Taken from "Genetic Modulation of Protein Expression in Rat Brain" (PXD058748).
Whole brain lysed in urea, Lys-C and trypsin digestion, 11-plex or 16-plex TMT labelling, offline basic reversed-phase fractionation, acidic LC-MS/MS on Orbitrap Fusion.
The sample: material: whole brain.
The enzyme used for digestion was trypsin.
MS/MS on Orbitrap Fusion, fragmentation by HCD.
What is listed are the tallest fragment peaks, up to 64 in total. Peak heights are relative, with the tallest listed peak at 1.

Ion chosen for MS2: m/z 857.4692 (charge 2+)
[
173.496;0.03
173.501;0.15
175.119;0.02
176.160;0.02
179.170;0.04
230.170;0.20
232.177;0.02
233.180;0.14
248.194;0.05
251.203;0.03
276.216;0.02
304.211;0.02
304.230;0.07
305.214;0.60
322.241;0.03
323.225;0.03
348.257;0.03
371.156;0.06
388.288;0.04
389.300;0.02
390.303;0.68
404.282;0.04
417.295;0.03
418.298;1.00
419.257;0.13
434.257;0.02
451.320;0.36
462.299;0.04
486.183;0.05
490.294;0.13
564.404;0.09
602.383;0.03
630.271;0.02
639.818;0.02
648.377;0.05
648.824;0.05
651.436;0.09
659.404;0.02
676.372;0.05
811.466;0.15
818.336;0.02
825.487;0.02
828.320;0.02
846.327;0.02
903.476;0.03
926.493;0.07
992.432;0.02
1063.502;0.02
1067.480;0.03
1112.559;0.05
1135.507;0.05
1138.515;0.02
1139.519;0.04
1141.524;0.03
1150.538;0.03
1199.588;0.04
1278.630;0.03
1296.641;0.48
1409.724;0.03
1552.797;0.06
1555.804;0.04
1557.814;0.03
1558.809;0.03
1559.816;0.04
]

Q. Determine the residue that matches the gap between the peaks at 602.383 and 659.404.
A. Gap: 57.021 | Match: glycine (G) | Residue mass: 57.021

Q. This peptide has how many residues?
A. A total of 10 residues.

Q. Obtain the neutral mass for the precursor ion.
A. Take the m/z, subtract 1.00728, multiply what remains by 2, and you get 1712.924 Da.

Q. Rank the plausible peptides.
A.
  [+304.2071]-IPSGEDC[+57.0215]SLK[+304.2071] | high, 99%

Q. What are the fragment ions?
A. 305.214 -> cleaved tag | 371.156 -> int(PSGE) | 390.303 -> a1 | 418.298 -> b1 | 451.320 -> y1 | 486.183 -> int(PSGED) | 564.404 -> y2 | 602.383 -> b3 | 639.818 -> y9-H2O++ | 648.824 -> y9++ | 651.436 -> y3 | 659.404 -> b4 | 811.466 -> y4 | 903.476 -> b6 | 926.493 -> y5 | 1063.502 -> b7 | 1112.559 -> y7 | 1150.538 -> b8 | 1199.588 -> y8 | 1278.630 -> y9-H2O | 1296.641 -> y9

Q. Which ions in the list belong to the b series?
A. b1, b3, b4, b6, b7 and b8.

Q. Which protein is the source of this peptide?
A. Protein SGT1 homolog (Sugt1, B0BN85), residues 183 to 192.

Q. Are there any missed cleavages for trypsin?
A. Missed cleavages: none.